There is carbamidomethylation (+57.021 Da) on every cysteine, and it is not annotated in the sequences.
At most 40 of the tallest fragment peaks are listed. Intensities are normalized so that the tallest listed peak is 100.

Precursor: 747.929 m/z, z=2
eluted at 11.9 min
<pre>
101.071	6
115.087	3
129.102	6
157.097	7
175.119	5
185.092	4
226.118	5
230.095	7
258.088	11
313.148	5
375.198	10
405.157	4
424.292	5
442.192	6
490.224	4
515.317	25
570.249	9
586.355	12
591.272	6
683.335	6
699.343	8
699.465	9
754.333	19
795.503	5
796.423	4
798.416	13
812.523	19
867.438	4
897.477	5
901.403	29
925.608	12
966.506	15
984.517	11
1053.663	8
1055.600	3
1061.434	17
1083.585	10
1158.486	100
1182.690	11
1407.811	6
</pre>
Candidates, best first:
1. SPQEQIILAPSLAK (firm, 99%)
PTMs: none | Chemical formula: C67H115N17O21 | Monoisotopic mass: 1493.8453 Da | Intensity explained: 31% | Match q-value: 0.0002 | Measured neutral mass: 1493.843 Da | Stretches of unproven order: P10-K14
Explained peaks: 515.317 -> y5, 586.355 -> y6, 812.523 -> y8, 925.608 -> y9, 1053.663 -> y10, 1407.811 -> y13, 185.092 -> b2, 313.148 -> b3, 442.192 -> b4, 570.249 -> b5, 683.335 -> b6, 796.423 -> b7, 129.102 -> y1-H2O, 795.503 -> y8-NH3, 157.097 -> a2, 101.071 -> Imm-Q

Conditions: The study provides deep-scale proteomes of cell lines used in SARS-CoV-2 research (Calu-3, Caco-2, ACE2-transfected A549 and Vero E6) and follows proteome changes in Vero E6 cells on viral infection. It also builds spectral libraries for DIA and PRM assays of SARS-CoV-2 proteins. Peptides were generated by digestion with trypsin. Spectrometer: Orbitrap Fusion Lumos.